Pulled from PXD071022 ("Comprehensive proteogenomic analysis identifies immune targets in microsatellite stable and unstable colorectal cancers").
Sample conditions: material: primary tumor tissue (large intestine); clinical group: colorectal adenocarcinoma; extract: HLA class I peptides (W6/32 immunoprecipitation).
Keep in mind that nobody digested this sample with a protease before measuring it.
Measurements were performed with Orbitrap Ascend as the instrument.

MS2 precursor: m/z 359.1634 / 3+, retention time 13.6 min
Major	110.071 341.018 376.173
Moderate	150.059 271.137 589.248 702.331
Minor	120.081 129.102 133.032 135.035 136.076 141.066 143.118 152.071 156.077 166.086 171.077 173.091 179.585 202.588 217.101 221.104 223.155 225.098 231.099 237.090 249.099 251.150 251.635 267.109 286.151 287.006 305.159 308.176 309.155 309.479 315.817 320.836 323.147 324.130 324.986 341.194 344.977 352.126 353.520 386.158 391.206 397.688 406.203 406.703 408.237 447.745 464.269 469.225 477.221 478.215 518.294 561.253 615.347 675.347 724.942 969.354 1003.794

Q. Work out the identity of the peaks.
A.
y1 +M 150.059
y2 +S 237.090
b2 +HE 267.109
b3 2+ +H 202.588
b4 2+ +G 231.099
b5 +Q 589.248
b6 +L 702.331
y4-H2O 469.225
b2-H2O 249.099
b3-H2O 386.158
a3 376.173
a5 561.253
internal LH-CO 223.155
internal HS 225.098
internal LH 251.150
internal HGQ 323.147
internal EHG 324.130
imm H 110.071

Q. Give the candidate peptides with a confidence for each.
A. HEHGQLHSM (prob. 0.99)

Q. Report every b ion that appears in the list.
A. b2, b3, b4, b5 and b6.

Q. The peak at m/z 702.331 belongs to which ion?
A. At m/z 702.331: b6, corresponding to the first 6 residues (HEHGQL), charge 1+.